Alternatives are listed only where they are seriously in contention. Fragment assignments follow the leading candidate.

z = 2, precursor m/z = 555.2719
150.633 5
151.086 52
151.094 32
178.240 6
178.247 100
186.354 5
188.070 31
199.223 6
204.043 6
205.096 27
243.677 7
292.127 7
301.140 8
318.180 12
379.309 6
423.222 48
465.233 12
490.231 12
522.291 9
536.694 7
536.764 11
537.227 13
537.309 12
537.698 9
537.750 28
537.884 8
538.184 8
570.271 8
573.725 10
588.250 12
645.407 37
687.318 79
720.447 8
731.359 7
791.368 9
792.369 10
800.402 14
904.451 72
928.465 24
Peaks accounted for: 292.127: y2-H2O; 423.222: y3; 522.291: y4; 588.250: b5; 687.318: b6; 800.402: b7; 928.465: b8
Suggested sequence: SELEEVIQY
Estimated probability: 99%
Modified residues: none | Formula: C49H76N10O19 | Monoisotopic mass: 1108.5288 Da | Error: +0.4 ppm | Cleavages seen: 4 of 8 | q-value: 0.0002 | Protein match: Serine/threonine-protein kinase mTOR (MTOR, P42345) | Residues: 1597-1605 | Protein's organism: Homo sapiens | Precursor neutral mass: 1108.529 Da | Order not fixed by the main ion series: S1-E5

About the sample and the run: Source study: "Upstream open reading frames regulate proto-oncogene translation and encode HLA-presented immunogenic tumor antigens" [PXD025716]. Derived from Homo sapiens. The sample: material: CD34-enriched hematopoietic progenitor cells from mobilized blood; clinical group: benign (no hematological malignancy); extract: HLA class I peptides (W6/32 immunoaffinity); method: nano-LC-MS/MS, Orbitrap Fusion Lumos, CID, positive. The peptides were analyzed without enzymatic digestion. Precursor fragmentation: CID.